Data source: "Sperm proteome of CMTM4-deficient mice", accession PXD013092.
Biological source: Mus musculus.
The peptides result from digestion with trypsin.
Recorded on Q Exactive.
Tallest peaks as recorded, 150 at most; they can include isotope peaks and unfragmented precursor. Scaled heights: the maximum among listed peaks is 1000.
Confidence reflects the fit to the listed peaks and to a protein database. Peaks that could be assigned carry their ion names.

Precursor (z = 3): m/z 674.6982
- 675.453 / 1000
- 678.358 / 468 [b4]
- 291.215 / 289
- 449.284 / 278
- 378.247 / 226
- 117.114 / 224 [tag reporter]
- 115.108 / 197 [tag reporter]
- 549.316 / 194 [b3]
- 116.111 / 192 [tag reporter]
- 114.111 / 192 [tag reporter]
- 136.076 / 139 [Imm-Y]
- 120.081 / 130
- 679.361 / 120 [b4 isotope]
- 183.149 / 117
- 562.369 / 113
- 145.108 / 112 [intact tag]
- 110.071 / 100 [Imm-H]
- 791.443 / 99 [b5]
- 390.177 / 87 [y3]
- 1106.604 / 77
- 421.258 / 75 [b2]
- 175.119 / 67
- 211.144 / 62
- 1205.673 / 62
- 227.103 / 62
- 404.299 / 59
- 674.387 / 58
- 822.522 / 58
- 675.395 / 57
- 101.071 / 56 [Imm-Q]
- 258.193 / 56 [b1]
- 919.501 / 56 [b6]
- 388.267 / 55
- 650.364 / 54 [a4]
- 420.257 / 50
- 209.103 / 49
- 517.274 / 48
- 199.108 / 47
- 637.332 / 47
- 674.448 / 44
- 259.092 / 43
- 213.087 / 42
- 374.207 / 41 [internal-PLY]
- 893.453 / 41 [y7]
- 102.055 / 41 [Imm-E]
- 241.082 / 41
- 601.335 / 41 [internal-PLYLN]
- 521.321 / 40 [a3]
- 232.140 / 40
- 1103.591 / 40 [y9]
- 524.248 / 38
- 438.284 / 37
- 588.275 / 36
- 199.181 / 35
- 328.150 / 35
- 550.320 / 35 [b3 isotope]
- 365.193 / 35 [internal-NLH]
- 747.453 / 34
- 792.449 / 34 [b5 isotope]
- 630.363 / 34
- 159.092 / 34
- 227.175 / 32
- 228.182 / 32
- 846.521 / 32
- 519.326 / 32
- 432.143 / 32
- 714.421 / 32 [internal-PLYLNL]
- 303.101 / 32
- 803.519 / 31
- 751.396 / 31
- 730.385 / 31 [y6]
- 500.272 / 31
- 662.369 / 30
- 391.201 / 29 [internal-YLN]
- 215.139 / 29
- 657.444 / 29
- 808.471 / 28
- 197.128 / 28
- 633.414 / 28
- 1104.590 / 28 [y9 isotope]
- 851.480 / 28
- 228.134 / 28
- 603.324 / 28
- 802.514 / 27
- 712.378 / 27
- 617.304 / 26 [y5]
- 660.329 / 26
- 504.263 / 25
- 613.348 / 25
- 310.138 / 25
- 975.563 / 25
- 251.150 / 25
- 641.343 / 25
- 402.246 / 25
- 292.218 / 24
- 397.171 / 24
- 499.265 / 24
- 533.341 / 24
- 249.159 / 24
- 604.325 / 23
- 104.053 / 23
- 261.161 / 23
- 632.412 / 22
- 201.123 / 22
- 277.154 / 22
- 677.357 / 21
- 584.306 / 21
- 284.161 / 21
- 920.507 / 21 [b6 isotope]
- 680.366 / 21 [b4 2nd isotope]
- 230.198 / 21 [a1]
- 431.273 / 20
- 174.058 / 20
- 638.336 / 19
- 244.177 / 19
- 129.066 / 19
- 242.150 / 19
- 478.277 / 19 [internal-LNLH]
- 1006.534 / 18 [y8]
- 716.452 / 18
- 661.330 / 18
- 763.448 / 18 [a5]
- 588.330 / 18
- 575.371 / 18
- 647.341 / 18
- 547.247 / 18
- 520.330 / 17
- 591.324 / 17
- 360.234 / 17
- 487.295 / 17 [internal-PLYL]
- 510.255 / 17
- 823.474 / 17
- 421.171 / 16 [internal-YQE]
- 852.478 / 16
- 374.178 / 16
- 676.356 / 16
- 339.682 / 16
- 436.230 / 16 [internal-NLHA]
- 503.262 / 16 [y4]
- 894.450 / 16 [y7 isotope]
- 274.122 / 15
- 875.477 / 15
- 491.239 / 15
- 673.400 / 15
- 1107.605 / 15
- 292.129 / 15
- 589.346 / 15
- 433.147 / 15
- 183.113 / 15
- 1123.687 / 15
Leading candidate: [+144.1021]-LYQELQPLYLNLHAY, 99%
Chemical formula: C94[13C]3H144N21[15N]O25
Calculated monoisotopic mass: 2021.0744 Da
Precursor mass error: -0.8 ppm
Share of listed intensity explained: 38%
Backbone bonds with an ion: 12 of 14
Order not shown by the fragments: H13-Y15